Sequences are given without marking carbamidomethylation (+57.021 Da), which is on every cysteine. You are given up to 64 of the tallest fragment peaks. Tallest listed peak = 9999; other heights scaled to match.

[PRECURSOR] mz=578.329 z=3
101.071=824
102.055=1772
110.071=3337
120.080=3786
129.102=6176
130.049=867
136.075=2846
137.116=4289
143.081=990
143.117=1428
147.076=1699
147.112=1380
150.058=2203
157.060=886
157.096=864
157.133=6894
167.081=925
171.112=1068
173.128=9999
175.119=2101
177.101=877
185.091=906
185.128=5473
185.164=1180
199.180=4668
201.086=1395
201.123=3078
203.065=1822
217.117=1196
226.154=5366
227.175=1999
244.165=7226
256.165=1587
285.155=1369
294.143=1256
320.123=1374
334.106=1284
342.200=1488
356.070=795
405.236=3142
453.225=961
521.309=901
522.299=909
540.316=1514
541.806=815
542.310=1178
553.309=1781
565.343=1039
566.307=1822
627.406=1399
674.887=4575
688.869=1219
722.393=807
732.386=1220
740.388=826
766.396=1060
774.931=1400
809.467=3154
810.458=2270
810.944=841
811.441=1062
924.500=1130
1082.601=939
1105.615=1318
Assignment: LAAEPKAKDPFAHLPK - very high, 99%
Modifications: none
Elemental formula: C81H129N21O21
Monoisotopic mass: 1731.9672 Da
Bond coverage: 8 of 15
What each peak is:
Imm-E 102.055
Imm-H 110.071
Imm-F 120.080
y1-H2O 129.102
y1 147.112
a2 157.133
b2 185.128
y2-H2O 226.154
y2 244.165
b3 256.165
y7 2+ 405.236
internal-PFAH 453.225
internal-PKAKD 540.316
y10-H2O 2+ 553.309
y5 565.343
internal-PFAHL 566.307
y12 2+ 674.887
b13 2+ 688.869
y14 2+ 774.931
y7 809.467
y10-H2O 1105.615

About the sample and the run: Biological source: Homo sapiens. Conditions of this sample: material: cell lysate; method: SILAC, Q Exactive; silac pair: MCF-10A vs MCF-7. Fragmentation type: HCD.